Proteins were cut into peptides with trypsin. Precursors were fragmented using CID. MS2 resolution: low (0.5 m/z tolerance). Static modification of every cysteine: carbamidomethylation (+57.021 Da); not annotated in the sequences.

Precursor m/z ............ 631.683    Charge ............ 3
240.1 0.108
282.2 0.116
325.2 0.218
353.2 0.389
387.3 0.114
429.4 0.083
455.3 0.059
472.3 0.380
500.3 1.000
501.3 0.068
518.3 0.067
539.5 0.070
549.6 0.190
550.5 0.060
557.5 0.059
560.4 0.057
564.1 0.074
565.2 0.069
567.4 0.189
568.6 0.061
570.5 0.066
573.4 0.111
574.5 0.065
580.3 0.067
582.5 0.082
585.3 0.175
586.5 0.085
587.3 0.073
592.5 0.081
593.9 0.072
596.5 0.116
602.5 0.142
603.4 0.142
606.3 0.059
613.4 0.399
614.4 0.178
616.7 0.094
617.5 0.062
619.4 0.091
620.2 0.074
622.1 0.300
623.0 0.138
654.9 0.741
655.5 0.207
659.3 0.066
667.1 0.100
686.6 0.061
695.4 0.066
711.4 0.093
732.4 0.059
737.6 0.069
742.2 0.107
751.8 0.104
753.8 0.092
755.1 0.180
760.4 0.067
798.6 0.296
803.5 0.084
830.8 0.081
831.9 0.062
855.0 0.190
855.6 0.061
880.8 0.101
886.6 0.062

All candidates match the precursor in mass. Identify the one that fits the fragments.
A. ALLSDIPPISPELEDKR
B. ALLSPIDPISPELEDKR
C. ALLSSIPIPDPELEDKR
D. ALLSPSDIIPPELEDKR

C; ALLSSIPIPDPELEDKR. b and y ions with a match: 7 for A, 5 for B, 11 for C and 4 for D.

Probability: 99%
Peak annotations: 472.3 -> b5 | 549.6 -> y9 2+ | 567.4 -> b6-H2O | 568.6 -> b6-H2O isotope | 585.3 -> b6 | 586.5 -> b6 isotope | 606.3 -> y10 2+ | 654.9 -> y11 2+ | 711.4 -> y12 2+ | 755.1 -> y13 2+ | 798.6 -> y14 2+ | 855.0 -> y15 2+ | 886.6 -> y7